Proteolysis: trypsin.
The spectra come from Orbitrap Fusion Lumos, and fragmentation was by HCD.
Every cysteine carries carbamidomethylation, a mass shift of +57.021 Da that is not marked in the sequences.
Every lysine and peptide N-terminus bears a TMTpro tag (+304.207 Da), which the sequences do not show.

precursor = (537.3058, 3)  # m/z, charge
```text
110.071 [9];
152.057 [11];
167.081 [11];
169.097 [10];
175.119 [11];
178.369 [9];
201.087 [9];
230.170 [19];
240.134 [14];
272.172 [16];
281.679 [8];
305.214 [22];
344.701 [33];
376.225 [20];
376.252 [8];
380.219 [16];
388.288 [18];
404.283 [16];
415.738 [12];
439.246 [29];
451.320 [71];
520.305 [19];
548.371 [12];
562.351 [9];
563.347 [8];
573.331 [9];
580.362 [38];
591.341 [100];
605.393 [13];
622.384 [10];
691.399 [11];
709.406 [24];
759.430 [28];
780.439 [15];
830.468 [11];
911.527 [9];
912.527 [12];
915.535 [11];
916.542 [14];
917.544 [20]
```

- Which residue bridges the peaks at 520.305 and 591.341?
  The difference is 71.036, which corresponds to alanine (A), residue mass 71.037.

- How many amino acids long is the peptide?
  11 residues.

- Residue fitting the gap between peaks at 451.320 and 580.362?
  Subtraction gives 129.042, which matches the residue mass of glutamate (E) (129.043).

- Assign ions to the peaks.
  451.320 -> y1; 580.362 -> y2; 709.406 -> y3; 780.439 -> y4; 376.252 -> b1; 520.305 -> b3; 591.341 -> b4; 759.430 -> b6; 830.468 -> b7; 562.351 -> y2-H2O; 281.679 -> y2-H2O^2+; 691.399 -> y3-H2O; 573.331 -> b4-H2O; 563.347 -> a4; 169.097 -> int AP; 201.087 -> int AE; 240.134 -> int APA; 305.214 -> cleaved tag

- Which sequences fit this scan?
  AGSAPAAAEEK
Posterior probability: 0.99

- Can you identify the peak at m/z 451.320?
  The identity of the m/z 451.320 peak is y1: the last residue (K), charge 1+.

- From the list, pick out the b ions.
  b1, b3, b4, b6 and b7.